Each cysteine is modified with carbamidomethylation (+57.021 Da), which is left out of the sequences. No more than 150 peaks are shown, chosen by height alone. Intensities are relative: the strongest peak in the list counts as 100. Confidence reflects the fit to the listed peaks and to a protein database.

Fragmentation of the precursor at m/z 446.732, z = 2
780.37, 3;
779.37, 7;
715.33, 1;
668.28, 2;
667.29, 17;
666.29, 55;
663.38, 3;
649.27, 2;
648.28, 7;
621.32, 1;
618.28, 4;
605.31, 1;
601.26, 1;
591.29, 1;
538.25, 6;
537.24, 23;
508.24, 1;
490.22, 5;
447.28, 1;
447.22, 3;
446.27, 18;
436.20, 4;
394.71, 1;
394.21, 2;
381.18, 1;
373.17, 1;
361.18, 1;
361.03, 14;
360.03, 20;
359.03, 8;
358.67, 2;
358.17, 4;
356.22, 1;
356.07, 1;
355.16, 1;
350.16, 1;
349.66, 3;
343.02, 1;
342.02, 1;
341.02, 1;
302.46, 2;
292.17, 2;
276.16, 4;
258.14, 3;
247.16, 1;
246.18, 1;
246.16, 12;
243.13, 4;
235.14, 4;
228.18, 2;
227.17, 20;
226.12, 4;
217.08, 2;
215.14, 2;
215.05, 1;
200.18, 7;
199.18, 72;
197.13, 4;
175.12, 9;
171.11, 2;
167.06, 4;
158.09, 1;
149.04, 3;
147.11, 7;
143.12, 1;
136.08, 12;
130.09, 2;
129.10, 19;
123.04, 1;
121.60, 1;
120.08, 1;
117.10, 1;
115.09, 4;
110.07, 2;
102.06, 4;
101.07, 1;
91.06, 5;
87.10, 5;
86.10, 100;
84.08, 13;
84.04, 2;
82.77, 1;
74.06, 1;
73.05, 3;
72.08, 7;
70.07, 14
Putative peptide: LLETCTR (prob. 99%)
Modified residues: only the fixed ones
Formula: C36H65N11O13S
Theoretical neutral mass: 891.4484 Da
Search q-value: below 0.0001
From protein: Fascin-like domain-containing protein (100120455, A0A7M7G902)
Protein positions: 218-224
Precursor neutral mass: 891.449 Da
Order not shown by the fragments: C5-T6
Peak identities:
175.12: y1 +R
436.20: y3 +CT
537.24: y4 +T
666.29: y5 +E
779.37: y6 +L
227.17: b2 +LL
356.22: b3 +E
158.09: y1-NH3
648.28: y5-H2O
649.27: y5-NH3
381.18: y6-H2O++
199.18: a2
215.14: LE-CO internal
243.13: LE internal
74.06: imm T
84.04: imm E-H2O
86.10: imm L/I
102.06: imm E
87.10: imm L/I isotope
200.18: a2 isotope
228.18: b2 isotope
538.25: y4 isotope
667.29: y5 isotope

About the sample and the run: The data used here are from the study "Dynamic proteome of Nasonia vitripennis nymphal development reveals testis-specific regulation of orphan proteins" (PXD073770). The sample was taken from Nasonia vitripennis. The protease used was trypsin. MS used: Q Exactive HF.